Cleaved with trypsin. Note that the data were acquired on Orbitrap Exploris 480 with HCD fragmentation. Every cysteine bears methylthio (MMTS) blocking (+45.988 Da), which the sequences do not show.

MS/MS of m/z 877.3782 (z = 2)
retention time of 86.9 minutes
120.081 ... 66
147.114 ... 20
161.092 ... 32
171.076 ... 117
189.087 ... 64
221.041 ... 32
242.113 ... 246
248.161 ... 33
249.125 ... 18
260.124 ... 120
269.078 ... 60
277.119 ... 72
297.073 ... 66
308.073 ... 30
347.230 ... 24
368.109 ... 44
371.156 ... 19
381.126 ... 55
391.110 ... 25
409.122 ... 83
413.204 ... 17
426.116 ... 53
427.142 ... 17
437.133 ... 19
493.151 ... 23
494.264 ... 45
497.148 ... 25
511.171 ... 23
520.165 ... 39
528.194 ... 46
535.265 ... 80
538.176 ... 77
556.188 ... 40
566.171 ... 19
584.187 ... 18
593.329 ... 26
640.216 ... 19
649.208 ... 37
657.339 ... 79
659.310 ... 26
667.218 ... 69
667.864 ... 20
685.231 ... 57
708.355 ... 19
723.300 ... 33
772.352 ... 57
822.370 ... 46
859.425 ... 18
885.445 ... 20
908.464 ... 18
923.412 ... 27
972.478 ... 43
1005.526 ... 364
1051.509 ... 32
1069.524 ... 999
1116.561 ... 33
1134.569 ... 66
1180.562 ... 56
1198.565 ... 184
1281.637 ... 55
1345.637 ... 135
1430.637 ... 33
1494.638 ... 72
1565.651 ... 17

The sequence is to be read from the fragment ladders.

The neutral mass calculated from the precursor m/z 877.3782 and charge 2+ is 1752.742 Da.

Reading from the C-terminal end, the y series starts at water plus a proton (19.018):
y1 147.114: +128.096 = K
y2 248.161: +101.047 = T
y3 347.230: +99.069 = V
y4 494.264: +147.034 = M(+15.99)
y5 657.339: +163.075 = Y
y6 772.352: +115.013 = D
y7 885.445: +113.093 = L/I
y8 972.478: +87.033 = S
y9 1069.524: +97.046 = P
y10 1198.565: +129.041 = E
y11 1345.637: +147.072 = F
y12 1494.638: +149.001 = C(+45.99)
Delta mass, final y ion to intact peptide (MH+): 259.11 = a gap that could be M + Q

b series, read from the N-terminus, beginning at a proton (1.007):
b2 189.087: +188.080 = a gap that could be G + M, or S + T
b3 260.124: +71.037 = A
b4 409.122: +148.998 = C(+45.99)
b5 556.188: +147.066 = F
b6 685.231: +129.043 = E

Sequence with mass gaps: {188.080}ACFEPSLDYM(ox)VTK. Mass does not tell L from I, so L stands for either.

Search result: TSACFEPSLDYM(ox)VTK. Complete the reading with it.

188.080 = TS (calculated 188.080)
Peptide mass: 1752.741 Da (calculated).

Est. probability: 99%
Marked peaks:
m/z 120.081: imm. F
m/z 147.114: y1
m/z 161.092: a2
m/z 171.076: b2-H2O
m/z 189.087: b2
m/z 221.041: int AC
m/z 242.113: b3-H2O
m/z 248.161: y2
m/z 249.125: int FE-CO
m/z 260.124: b3
m/z 269.078: int CF-CO
m/z 277.119: int FE
m/z 297.073: int CF
m/z 308.073: int SAC
m/z 347.230: y3
m/z 368.109: int ACF
m/z 381.126: a4
m/z 391.110: b4-H2O
m/z 409.122: b4
m/z 413.204: int PSLD
m/z 426.116: int CFE
m/z 494.264: y4
m/z 528.194: a5
m/z 535.265: y9^2
m/z 538.176: b5-H2O
m/z 556.188: b5
m/z 593.329: y5-CH4SO
m/z 657.339: y5
m/z 667.218: b6-H2O
m/z 685.231: b6
m/z 708.355: y6-CH4SO
m/z 723.300: int PSLDYM(ox)
m/z 772.352: y6
m/z 885.445: y7
m/z 972.478: y8
m/z 1005.526: y9-CH4SO
m/z 1051.509: y9-H2O
m/z 1069.524: y9
m/z 1134.569: y10-CH4SO
m/z 1180.562: y10-H2O
m/z 1198.565: y10
m/z 1281.637: y11-CH4SO
m/z 1345.637: y11
m/z 1430.637: y12-CH4SO
m/z 1494.638: y12
m/z 1565.651: y13